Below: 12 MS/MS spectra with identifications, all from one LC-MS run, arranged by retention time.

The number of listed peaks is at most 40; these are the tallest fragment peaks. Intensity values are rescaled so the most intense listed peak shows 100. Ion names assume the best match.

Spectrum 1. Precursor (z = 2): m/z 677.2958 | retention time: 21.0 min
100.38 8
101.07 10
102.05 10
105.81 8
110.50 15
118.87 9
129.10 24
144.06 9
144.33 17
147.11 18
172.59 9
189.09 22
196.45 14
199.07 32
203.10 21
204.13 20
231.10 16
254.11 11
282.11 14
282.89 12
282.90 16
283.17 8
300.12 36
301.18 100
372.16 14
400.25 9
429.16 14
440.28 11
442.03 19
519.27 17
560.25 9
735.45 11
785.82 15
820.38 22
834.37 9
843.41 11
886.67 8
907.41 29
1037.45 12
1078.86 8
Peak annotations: {"301.18": "y3", "300.12": "b3-H2O", "199.07": "b2-H2O", "907.41": "y9", "129.10": "y1-H2O", "189.09": "a2", "820.38": "y8", "203.10": "internal TT", "204.13": "y2", "147.11": "y1", "231.10": "internal TE", "429.16": "b4-H2O", "843.41": "y9-CH4SO", "102.05": "immonium E", "400.25": "y4", "560.25": "y11-H2O++", "283.17": "y3-H2O"}
Best match: DTTESGSEM(ox)VPGK
Estimated confidence: 0.99
Mods: oxidation on M9 | Calculated monoisotopic mass: 1352.5766 Da | Error: +0.3 ppm | Intensity explained: 59%

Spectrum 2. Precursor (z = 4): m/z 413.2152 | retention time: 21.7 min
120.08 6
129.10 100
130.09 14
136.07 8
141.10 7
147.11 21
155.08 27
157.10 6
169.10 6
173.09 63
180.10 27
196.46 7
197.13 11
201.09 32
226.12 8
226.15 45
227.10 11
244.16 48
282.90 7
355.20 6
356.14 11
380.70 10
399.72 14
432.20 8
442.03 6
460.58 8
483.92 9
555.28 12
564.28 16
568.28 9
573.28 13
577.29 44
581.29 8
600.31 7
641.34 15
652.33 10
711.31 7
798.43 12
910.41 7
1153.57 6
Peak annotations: {"129.10": "y1-H2O", "173.09": "a2", "244.16": "y2", "226.15": "y2-H2O", "577.29": "y10++", "201.09": "b2", "147.11": "y1", "641.34": "y11++", "399.72": "y7++", "130.09": "y1-NH3", "573.28": "y5", "798.43": "y7", "555.28": "y5-H2O", "356.14": "internal PEE", "227.10": "internal PE", "652.33": "internal PEEPKA", "483.92": "y13+++", "568.28": "y10-H2O++", "581.29": "internal PKPEE", "141.10": "internal AP-CO", "169.10": "internal AP", "1153.57": "y10", "355.20": "y3-H2O"}
Best match: AEAPKPEEPKAEEPK
Estimated confidence: 0.99
Mods: none | Calculated monoisotopic mass: 1648.8308 Da | Error: +0.5 ppm | Intensity explained: 75%

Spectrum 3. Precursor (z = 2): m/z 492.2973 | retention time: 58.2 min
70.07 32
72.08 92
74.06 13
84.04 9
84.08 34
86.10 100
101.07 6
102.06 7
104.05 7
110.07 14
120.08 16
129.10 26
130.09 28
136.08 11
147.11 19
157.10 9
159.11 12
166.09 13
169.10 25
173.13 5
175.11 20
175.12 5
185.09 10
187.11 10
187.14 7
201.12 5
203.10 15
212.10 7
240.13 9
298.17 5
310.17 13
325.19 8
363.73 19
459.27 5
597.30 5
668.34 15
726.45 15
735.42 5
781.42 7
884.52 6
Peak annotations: {"86.10": "immonium L/I", "72.08": "immonium V", "84.08": "immonium K-NH3", "70.07": "immonium P", "130.09": "y1-NH3", "129.10": "y1-H2O", "169.10": "b2-H2O", "147.11": "y1", "363.73": "y7++", "726.45": "y7", "159.11": "a2", "187.11": "b2", "240.13": "b3-H2O", "325.19": "internal PNL", "212.10": "internal PN", "884.52": "y9", "201.12": "y2-NH3"}
Best match: VSAPNLLAAK
Estimated confidence: 0.90
Mods: none | Calculated monoisotopic mass: 982.5811 Da | Error: -1.1 ppm | Intensity explained: 67%

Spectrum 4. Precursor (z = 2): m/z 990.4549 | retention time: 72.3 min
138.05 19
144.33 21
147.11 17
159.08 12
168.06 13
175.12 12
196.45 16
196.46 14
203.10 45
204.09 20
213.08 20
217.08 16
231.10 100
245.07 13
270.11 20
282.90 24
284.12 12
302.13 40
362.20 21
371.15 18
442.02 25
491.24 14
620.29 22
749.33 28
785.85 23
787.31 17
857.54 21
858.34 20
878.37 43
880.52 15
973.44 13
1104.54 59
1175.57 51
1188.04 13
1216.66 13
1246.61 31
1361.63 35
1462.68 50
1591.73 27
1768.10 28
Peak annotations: {"231.10": "b2", "1104.54": "y9", "1175.57": "y10", "1462.68": "y13", "203.10": "a2", "878.37": "y7", "302.13": "b3", "1361.63": "y12", "1246.61": "y11", "749.33": "y6", "1591.73": "y14", "620.29": "y5", "362.20": "y3", "858.34": "b9-H2O", "213.08": "b2-H2O", "371.15": "b4-H2O", "787.31": "b8-H2O", "147.11": "y1", "217.08": "internal SE", "491.24": "y4", "973.44": "y8-H2O", "159.08": "internal AS", "284.12": "b3-H2O"}
Best match: TEASETDAALLEEEENTK
Estimated confidence: 0.99
Mods: none | Calculated monoisotopic mass: 1978.8855 Da | Error: +4.9 ppm | Intensity explained: 70%

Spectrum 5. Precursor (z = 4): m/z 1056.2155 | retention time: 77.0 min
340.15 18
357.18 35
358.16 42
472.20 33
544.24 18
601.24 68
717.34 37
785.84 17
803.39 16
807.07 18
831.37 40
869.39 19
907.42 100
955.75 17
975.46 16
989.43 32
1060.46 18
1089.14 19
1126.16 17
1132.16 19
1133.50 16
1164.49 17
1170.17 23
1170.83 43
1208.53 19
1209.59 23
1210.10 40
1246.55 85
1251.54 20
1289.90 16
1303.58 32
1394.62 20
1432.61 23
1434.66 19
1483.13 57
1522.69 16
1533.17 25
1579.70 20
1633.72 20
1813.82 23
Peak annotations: {"907.42": "y16++", "1246.55": "y22++", "601.24": "b5", "1483.13": "y26++", "358.16": "b3", "831.37": "y22+++", "717.34": "y12++", "357.18": "internal ELN", "472.20": "b4", "1303.58": "y23++", "1813.82": "y16", "1170.17": "y31+++", "1432.61": "y25++", "869.39": "y23+++", "1089.14": "y29+++", "340.15": "b3-H2O", "1126.16": "b30+++", "975.46": "y8", "1133.50": "y20++"}
Best match: DELNELDQSNVTEENPEGEEHPPADSENKENEVEEVK
Estimated confidence: 0.90
Mods: none | Calculated monoisotopic mass: 4220.8265 Da | Error: +1.5 ppm | Intensity explained: 61%

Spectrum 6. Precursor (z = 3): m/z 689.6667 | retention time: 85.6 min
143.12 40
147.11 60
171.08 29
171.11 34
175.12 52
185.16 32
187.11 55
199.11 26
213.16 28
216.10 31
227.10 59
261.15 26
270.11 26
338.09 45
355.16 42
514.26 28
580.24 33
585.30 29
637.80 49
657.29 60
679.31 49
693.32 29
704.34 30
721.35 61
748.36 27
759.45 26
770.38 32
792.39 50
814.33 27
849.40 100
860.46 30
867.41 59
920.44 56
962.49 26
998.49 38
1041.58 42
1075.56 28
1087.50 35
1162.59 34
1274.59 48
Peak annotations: {"657.29": "b5", "147.11": "y1", "867.41": "y7", "1087.50": "b9", "770.38": "b6", "704.34": "y6", "962.49": "y8-H2O"}
Best match: QRDEQITSELYEADLEK
Estimated confidence: 0.90
Mods: none | Calculated monoisotopic mass: 2065.9804 Da | Error: -1.0 ppm | Intensity explained: 19%
Further peaks fit a co-eluting peptide: LPDGYFVPEQATYAHETK, charge 3, m/z 689.33; its peaks: y4 514.26, y5 585.30, b6 693.32, y6 748.36, b7 792.39, y7 849.40, y8 920.44, y11 1274.59

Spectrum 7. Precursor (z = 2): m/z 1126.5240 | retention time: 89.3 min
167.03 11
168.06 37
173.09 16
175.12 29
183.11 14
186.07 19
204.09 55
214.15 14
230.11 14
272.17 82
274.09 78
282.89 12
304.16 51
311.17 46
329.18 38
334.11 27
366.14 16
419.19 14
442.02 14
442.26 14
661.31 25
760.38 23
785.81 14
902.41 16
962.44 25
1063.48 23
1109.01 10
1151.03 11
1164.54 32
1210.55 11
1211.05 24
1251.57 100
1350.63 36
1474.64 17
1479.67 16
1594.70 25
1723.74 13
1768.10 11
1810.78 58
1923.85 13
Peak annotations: {"1251.57": "y11", "1810.78": "y16", "304.16": "y2", "311.17": "b3-H2O", "329.18": "b3", "1350.63": "y12", "1164.54": "y10", "175.12": "y1", "1594.70": "y14", "661.31": "y5", "962.44": "y8", "1063.48": "y9", "760.38": "y6", "1474.64": "b14-H2O", "1479.67": "y13", "902.41": "b8", "183.11": "b2-H2O", "230.11": "internal TQ", "442.26": "b4", "419.19": "y3", "1923.85": "y17", "1723.74": "y15"}
Best match: VTQISEDEVSTTSDVLEDER
Estimated confidence: 0.99
Mods: none | Calculated monoisotopic mass: 2251.0339 Da | Error: -0.2 ppm | Intensity explained: 58%

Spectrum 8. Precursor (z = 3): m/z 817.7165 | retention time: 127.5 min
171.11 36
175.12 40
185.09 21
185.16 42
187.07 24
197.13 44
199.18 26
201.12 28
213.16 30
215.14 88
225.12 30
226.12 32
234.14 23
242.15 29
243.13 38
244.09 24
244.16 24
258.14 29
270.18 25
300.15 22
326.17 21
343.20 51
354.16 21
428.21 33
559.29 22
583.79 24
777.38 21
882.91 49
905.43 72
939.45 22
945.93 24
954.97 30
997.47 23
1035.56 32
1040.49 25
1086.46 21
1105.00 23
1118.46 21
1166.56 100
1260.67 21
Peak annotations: {"1166.56": "y11", "215.14": "a2", "343.20": "y6-H2O++", "882.91": "y16++", "175.12": "y1", "243.13": "b2", "225.12": "b2-H2O", "1040.49": "y19++", "583.79": "y11++", "1105.00": "y20++", "300.15": "internal IEG", "939.45": "y17++", "354.16": "b3-H2O"}
Best match: ELESDIEGFQHPGHGDLTGWAR
Estimated confidence: 0.90
Mods: none | Calculated monoisotopic mass: 2450.1251 Da | Error: +1.0 ppm | Intensity explained: 41%

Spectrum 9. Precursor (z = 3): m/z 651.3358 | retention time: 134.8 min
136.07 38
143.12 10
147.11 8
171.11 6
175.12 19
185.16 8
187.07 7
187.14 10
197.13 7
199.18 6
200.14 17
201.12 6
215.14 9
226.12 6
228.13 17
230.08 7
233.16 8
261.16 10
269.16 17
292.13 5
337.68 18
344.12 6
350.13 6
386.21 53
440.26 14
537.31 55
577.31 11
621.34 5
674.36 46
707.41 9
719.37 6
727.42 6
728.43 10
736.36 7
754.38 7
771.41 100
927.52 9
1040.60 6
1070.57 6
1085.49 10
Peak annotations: {"771.41": "y7", "386.21": "y7++", "674.36": "y6", "136.07": "immonium Y", "175.12": "y1", "337.68": "y6++", "200.14": "a2", "228.13": "b2", "577.31": "y5", "754.38": "y7-NH3", "187.07": "internal GE", "719.37": "b6", "1070.57": "y10", "201.12": "internal LS", "350.13": "internal YGE", "292.13": "internal YQ"}
Best match: NLSYQLYGEIPPSALMR
Estimated confidence: 0.90
Mods: none | Calculated monoisotopic mass: 1950.9873 Da | Error: -0.9 ppm | Intensity explained: 59%

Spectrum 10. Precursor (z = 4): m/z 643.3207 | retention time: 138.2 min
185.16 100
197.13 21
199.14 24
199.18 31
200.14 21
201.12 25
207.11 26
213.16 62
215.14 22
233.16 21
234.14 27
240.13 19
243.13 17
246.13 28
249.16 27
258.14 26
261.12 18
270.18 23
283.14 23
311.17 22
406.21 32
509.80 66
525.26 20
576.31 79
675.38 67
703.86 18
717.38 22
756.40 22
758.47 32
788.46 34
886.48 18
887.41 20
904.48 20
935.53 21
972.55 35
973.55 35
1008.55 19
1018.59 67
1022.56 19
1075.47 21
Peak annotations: {"185.16": "a2", "576.31": "y5", "675.38": "y6", "213.16": "b2", "788.46": "y7", "406.21": "y3", "258.14": "y2-NH3", "270.18": "internal LVG", "283.14": "internal PGQ", "935.53": "y8", "904.48": "b8", "1022.56": "y9", "886.48": "b8-H2O"}
Best match: LVLQHPDTPGQSDC(cam)SFLVGLMQK
Estimated confidence: 0.90
Mods: carbamidomethylation on C14 | Calculated monoisotopic mass: 2569.2669 Da | Error: -5.1 ppm | Intensity explained: 42%

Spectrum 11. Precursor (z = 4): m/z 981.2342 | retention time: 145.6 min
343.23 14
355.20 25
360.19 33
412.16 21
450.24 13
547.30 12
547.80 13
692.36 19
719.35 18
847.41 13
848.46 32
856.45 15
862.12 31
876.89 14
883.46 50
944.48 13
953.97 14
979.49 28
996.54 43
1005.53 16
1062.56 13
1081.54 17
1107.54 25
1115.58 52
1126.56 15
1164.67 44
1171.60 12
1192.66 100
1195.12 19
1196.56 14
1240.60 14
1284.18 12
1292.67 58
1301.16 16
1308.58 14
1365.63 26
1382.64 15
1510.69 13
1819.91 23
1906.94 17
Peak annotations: {"1192.66": "b12", "883.46": "b9", "1164.67": "a12", "996.54": "b10", "848.46": "y8", "979.49": "y9", "1365.63": "y26++", "412.16": "internal PPGC(cam)", "692.36": "y6", "1126.56": "y10", "1240.60": "y11", "1308.58": "y25-NH3++", "547.80": "b11++ M+1", "450.24": "y4", "547.30": "b11++"}
Best match: AGRPVSLSDLPVPPGC(cam)PPLQGSEGGQQNFMGVLETAMK
Estimated confidence: 0.90
Mods: carbamidomethylation on C16 | Calculated monoisotopic mass: 3920.9223 Da | Error: -3.7 ppm | Intensity explained: 46%

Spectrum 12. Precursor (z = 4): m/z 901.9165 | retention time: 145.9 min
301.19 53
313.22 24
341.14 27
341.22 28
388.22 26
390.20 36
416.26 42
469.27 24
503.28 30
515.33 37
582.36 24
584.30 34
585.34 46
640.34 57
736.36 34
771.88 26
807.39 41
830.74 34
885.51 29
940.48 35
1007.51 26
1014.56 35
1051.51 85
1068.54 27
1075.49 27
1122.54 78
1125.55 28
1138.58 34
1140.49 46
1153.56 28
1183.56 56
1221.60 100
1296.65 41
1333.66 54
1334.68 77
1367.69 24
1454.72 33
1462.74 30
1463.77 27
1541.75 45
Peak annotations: {"1051.51": "y20++", "640.34": "y5", "1183.56": "y10", "1541.75": "y14", "1296.65": "y11", "390.20": "y3", "940.48": "y8", "1454.72": "y13", "503.28": "y4", "1153.56": "y22++", "1068.54": "y9", "1367.69": "y12"}
Best match: TVSSGFGGGSGFGGGSGFGGGFELSSALDQSNVHLNEK
Estimated confidence: 0.90
Mods: none | Calculated monoisotopic mass: 3603.6502 Da | Error: -3.7 ppm | Intensity explained: 31%

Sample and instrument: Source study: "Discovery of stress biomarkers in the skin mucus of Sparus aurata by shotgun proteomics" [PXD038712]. Species: Sparus aurata. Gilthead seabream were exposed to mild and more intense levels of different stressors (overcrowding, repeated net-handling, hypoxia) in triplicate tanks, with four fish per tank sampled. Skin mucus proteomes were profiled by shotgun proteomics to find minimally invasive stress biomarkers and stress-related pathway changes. The sample: material: skin mucus; treatment: hypoxia. Protease: trypsin. The measurements were made on Q Exactive.